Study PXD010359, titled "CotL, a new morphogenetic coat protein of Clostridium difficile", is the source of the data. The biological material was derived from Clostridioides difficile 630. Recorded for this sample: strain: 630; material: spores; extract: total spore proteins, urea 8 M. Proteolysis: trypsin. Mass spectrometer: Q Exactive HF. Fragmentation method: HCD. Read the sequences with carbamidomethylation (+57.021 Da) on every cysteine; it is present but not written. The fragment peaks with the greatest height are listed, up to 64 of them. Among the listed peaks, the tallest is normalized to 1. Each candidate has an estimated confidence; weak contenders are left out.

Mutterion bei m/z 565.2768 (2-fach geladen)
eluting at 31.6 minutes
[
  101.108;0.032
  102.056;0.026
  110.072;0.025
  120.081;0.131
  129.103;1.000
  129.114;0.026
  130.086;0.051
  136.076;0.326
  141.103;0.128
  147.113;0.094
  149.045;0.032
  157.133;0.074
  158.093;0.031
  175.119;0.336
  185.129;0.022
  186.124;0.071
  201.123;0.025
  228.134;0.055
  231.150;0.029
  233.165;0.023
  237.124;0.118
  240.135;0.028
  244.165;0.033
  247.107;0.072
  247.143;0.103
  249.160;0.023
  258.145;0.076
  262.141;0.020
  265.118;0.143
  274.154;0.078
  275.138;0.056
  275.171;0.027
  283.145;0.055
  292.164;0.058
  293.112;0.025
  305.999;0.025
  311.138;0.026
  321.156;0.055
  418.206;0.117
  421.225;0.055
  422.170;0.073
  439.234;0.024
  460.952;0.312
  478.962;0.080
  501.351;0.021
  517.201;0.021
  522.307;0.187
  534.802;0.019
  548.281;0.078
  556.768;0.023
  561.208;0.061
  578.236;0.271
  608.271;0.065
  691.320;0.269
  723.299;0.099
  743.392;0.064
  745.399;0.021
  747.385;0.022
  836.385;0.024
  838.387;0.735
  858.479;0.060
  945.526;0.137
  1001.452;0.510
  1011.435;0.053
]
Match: KYFLCGADR (near certain, 99%)
Modifications: only the fixed ones; Chemical formula: C50H76N14O14S; Calculated mass: 1128.5386 Da; Error: +0.4 ppm; Share of listed intensity explained: 46%; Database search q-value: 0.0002; Order taken from the database: G6-D8
Interpreted peaks: y1 = 175.119, y4 = 418.206, y5 = 578.236, y6 = 691.320, y7 = 838.387, y8 = 1001.452, b2 = 292.164, b3 = 439.234, y1-NH3 = 158.093, y5-NH3 = 561.208, b2-H2O = 274.154, b2-NH3 = 275.138, b3-H2O = 421.225, a1 = 101.108, prec-NH3++ = 556.768, internal YF-CO = 283.145, internal YF = 311.138, immonium F = 120.081, immonium R = 129.114, immonium Y = 136.076